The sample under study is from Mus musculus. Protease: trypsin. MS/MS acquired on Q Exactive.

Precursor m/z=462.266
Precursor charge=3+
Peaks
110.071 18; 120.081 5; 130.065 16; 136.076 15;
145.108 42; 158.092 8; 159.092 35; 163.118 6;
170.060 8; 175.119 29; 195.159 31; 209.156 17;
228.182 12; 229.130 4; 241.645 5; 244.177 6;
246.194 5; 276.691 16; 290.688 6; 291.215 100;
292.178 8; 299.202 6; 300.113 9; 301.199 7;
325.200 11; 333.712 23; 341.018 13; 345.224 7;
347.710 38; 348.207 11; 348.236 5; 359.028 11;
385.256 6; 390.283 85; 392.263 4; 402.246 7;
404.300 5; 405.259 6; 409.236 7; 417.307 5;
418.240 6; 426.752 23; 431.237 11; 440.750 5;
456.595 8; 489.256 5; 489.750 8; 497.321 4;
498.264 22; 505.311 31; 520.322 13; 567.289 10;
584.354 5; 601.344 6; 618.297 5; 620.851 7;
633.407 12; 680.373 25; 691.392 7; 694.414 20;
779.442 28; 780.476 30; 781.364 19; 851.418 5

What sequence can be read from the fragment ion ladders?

Precursor at m/z 462.266 and 3+, hence neutral mass 1383.776 Da.

y series (read from the C-terminus; start 19.018, water plus a proton):
y1 291.215: +272.197 = K(+144.10)
y2 390.283: +99.068 = V
y3 505.311: +115.028 = D
y4 691.392: +186.081 = W
MH+ - last y ion: 693.39 = residues not identified by this step

From a start of one proton (1.007), the b ions read from the N-terminal end:
b1 417.307: +416.300 = K(+144.10) with the terminal +144.10
b3 694.414: +277.107 = a gap (could be N + Y, in either order)

Sequence with mass gaps: [+144.1021]-K[+144.1021]{277.107}WDVK[+144.1021].

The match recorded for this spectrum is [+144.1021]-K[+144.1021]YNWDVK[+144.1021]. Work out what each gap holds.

YN accounts for the 277.107 gap (calc. 277.106).
Peptide mass: 1383.788 Da (calculated).

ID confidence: 0.90
Peak annotations:
mz,ion
136.076,imm. Y
145.108,cleaved tag
159.092,imm. W
209.156,b1²⁺
290.688,b2²⁺
291.215,y1
347.710,b3²⁺
390.283,y2
417.307,b1
440.750,b4²⁺
456.595,p-NH3³⁺
489.256,b5-H2O²⁺
489.750,b5-NH3²⁺
498.264,b5²⁺
505.311,y3
691.392,y4
694.414,b3